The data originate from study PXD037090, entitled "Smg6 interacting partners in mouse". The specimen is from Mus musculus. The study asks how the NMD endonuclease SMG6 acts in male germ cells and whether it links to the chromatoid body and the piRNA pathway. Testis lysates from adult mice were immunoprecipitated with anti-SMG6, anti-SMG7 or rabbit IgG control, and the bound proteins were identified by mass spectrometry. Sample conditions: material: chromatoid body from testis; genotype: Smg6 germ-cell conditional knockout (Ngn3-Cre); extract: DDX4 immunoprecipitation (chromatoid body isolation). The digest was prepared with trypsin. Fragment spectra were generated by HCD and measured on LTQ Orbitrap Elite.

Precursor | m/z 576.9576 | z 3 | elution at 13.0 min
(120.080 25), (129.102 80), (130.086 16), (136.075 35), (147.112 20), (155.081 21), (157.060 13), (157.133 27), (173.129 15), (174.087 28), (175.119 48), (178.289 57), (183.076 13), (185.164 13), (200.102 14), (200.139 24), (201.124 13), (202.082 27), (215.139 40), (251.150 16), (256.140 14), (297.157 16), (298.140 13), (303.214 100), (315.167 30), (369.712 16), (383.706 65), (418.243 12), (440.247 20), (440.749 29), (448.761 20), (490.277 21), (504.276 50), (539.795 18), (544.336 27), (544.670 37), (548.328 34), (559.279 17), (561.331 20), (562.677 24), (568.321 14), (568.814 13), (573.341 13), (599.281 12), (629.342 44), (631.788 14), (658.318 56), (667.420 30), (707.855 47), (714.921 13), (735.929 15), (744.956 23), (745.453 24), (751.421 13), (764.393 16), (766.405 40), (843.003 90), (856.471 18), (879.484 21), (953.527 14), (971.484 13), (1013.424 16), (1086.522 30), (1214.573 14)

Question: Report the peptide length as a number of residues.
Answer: A total of 14 residues.

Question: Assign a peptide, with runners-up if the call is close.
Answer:
1) NSLVTQDDYFKDKR (confidence 0.99)

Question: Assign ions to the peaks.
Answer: 120.080 [imm. F], 136.075 [imm. Y], 174.087 [a(2)], 175.119 [y(1)], 202.082 [b(2)], 297.157 [b(3)-H2O], 298.140 [b(3)-NH3], 303.214 [y(2)], 315.167 [b(3)], 418.243 [y(3)], 599.281 [y(9)-NH3++], 658.318 [y(10)++], 707.855 [y(11)++], 764.393 [y(12)++], 856.471 [y(6)], 1086.522 [y(8)], 1214.573 [y(9)]

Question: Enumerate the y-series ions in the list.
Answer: y1, y2, y3, y6, y8, y9, y10, y11 and y12.

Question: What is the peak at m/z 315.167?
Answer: m/z: 315.167 | Ion: b(3) | Description: the first 3 residues (NSL), charge 1+

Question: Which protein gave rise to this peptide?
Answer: Deleted in azoospermia-like (Dazl, Q64368), residues 268 to 281.